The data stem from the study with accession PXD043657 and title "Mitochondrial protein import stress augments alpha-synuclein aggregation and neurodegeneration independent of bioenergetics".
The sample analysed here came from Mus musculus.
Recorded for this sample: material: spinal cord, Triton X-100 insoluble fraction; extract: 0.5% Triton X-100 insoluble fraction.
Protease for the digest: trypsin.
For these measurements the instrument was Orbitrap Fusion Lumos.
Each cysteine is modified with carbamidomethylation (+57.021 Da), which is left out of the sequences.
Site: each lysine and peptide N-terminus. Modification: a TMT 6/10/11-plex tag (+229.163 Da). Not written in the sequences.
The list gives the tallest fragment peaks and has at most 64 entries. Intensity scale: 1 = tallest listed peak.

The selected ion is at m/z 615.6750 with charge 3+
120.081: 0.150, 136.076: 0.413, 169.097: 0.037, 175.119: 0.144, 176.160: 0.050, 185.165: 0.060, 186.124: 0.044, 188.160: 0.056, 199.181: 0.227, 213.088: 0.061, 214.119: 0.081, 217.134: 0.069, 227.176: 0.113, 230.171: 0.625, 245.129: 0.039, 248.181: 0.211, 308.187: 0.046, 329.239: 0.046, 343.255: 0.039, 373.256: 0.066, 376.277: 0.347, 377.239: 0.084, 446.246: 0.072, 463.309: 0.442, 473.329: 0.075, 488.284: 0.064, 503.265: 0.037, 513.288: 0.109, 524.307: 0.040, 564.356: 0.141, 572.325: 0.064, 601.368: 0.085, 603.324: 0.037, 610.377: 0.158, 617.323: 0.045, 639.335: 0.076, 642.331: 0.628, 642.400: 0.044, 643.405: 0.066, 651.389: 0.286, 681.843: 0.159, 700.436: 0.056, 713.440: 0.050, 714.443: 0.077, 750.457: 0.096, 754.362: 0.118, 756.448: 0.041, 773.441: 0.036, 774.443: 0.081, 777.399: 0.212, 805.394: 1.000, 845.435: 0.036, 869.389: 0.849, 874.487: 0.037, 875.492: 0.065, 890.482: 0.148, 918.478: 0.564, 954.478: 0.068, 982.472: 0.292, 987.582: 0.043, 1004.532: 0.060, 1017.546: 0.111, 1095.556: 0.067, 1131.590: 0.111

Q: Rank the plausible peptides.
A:
- FFDDDLLVSTSK 99%

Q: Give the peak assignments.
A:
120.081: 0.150 [imm(F)], 136.076: 0.413 [unknown], 169.097: 0.037 [unknown], 175.119: 0.144 [unknown], 176.160: 0.050 [unknown], 185.165: 0.060 [unknown], 186.124: 0.044 [unknown], 188.160: 0.056 [unknown], 199.181: 0.227 [unknown], 213.088: 0.061 [unknown], 214.119: 0.081 [unknown], 217.134: 0.069 [unknown], 227.176: 0.113 [unknown], 230.171: 0.625 [cleaved tag], 245.129: 0.039 [unknown], 248.181: 0.211 [unknown], 308.187: 0.046 [unknown], 329.239: 0.046 [unknown], 343.255: 0.039 [unknown], 373.256: 0.066 [unknown], 376.277: 0.347 [y1], 377.239: 0.084 [b1], 446.246: 0.072 [unknown], 463.309: 0.442 [y2], 473.329: 0.075 [unknown], 488.284: 0.064 [unknown], 503.265: 0.037 [unknown], 513.288: 0.109 [unknown], 524.307: 0.040 [b2], 564.356: 0.141 [y3], 572.325: 0.064 [unknown], 601.368: 0.085 [unknown], 603.324: 0.037 [unknown], 610.377: 0.158 [unknown], 617.323: 0.045 [unknown], 639.335: 0.076 [b3], 642.331: 0.628 [unknown], 642.400: 0.044 [unknown], 643.405: 0.066 [unknown], 651.389: 0.286 [y4], 681.843: 0.159 [unknown], 700.436: 0.056 [unknown], 713.440: 0.050 [unknown], 714.443: 0.077 [unknown], 750.457: 0.096 [y5], 754.362: 0.118 [b4], 756.448: 0.041 [unknown], 773.441: 0.036 [unknown], 774.443: 0.081 [unknown], 777.399: 0.212 [unknown], 805.394: 1.000 [unknown], 845.435: 0.036 [unknown], 869.389: 0.849 [b5], 874.487: 0.037 [unknown], 875.492: 0.065 [unknown], 890.482: 0.148 [unknown], 918.478: 0.564 [unknown], 954.478: 0.068 [a6], 982.472: 0.292 [b6], 987.582: 0.043 [unknown], 1004.532: 0.060 [unknown], 1017.546: 0.111 [unknown], 1095.556: 0.067 [b7], 1131.590: 0.111 [unknown]

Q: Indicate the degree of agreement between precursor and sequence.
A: The computed m/z is 615.6731; the error is therefore +3.2 ppm.

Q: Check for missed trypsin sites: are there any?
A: Missed sites: 0.

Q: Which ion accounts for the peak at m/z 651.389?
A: m/z 651.389, ion y4, the last 4 residues (STSK), charge 1+.

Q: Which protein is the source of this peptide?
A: Retinal rod rhodopsin-sensitive cGMP 3',5'-cyclic phosphodiesterase subunit delta (Pde6d, O55057), residues 133 to 144.